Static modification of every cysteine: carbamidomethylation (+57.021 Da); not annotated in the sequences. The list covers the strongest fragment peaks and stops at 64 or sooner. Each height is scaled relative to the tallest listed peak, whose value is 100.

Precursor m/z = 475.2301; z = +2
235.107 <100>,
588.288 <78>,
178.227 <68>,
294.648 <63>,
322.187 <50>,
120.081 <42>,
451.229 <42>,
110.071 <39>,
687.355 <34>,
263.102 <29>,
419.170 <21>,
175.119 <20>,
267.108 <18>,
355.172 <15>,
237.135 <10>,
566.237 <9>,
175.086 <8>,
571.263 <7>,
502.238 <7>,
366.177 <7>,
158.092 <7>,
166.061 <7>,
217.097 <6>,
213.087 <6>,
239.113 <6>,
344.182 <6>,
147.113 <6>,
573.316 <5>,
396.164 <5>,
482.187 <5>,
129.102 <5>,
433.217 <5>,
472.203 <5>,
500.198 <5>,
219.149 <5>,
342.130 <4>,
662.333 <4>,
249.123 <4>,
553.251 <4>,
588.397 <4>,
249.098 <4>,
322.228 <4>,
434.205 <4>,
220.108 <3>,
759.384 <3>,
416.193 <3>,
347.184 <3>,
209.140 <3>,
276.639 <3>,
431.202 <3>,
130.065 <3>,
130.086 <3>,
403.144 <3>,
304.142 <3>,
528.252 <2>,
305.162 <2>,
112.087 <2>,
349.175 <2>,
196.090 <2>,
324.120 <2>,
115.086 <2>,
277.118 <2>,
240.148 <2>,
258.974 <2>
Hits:
#1 DFVHEFR: 0.98
PTMs: none
Intensity explained: 70%
Cleavages seen: 5 of 6
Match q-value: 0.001
Measured neutral mass: 948.446 Da
Termini: one end was not made by the enzyme
Residues whose order the peaks leave open: D1-F2
Interpreted peaks:
  110.071 immonium H
  112.087 immonium R-NH3
  120.081 immonium F
  158.092 y1-NH3
  175.119 y1
  209.140 internal VH-CO
  235.107 a2
  237.135 internal VH
  239.113 internal HE-CO
  249.098 internal HE-H2O
  249.123 internal EF-CO
  263.102 b2
  267.108 internal HE
  277.118 internal EF
  294.648 y4++
  305.162 y2-NH3
  322.187 y2
  344.182 y5++
  366.177 internal VHE
  433.217 y3-H2O
  434.205 y3-NH3
  451.229 y3
  571.263 y4-NH3
  588.288 y4
  687.355 y5

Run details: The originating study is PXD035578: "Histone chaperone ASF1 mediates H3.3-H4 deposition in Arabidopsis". The sample derives from Arabidopsis thaliana. Recorded for this sample: strain: Col-0; method: IP-MS, 140 min gradient, Orbitrap. The peptides come from proteins digested with trypsin. Peptide fragmentation: HCD.